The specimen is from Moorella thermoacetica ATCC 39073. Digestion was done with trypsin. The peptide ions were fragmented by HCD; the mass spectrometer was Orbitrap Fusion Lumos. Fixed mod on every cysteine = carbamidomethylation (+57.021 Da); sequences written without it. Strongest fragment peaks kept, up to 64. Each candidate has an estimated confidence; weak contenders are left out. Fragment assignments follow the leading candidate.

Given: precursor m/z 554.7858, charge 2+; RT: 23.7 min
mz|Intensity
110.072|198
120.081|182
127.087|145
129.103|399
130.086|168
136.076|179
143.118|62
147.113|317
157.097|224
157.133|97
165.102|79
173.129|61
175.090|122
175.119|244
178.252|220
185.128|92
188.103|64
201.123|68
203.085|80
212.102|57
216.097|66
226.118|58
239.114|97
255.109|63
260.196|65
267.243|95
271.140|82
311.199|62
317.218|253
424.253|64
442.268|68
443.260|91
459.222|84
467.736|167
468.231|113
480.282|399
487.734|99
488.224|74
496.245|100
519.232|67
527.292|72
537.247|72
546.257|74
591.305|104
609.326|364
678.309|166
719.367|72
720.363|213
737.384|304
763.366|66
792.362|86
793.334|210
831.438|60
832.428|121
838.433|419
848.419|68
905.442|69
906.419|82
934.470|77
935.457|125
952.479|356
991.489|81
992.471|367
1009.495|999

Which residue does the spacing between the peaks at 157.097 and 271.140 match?
A residue mass of 114.043, that of asparagine (N), matches the observed gap of 114.043.

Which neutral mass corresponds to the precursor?
Take the m/z, subtract 1.00728, multiply what remains by 2, and you get 1107.557 Da.

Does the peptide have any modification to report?
No, nothing to report.

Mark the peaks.
147.113 -> y1 +K | 260.196 -> y2 +L | 317.218 -> y3 +G | 480.282 -> y4 +Y | 609.326 -> y5 +E | 737.384 -> y6 +Q | 838.433 -> y7 +T | 952.479 -> y8 +N | 1009.495 -> y9 +G | 157.097 -> b2 +VG | 271.140 -> b3 +N | 130.086 -> y1-NH3 | 719.367 -> y6-H2O | 720.363 -> y6-NH3 | 934.470 -> y8-H2O | 467.736 -> y8-H2O(2+) | 468.231 -> y8-NH3(2+) | 991.489 -> y9-H2O | 992.471 -> y9-NH3 | 496.245 -> y9-H2O(2+) | 129.103 -> a2 | 188.103 -> int NT-CO | 216.097 -> int NT | 136.076 -> imm. Y

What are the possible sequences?
VGNTQEYGLK (0.99)

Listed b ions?
b2 and b3.

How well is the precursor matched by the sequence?
By calculation the m/z is 554.7853, which means an error of +0.9 ppm.

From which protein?
SLH domain-containing protein (Moth_0188, Q2RM16), residues 258 to 267 (not unique: other genes encoding it, 2).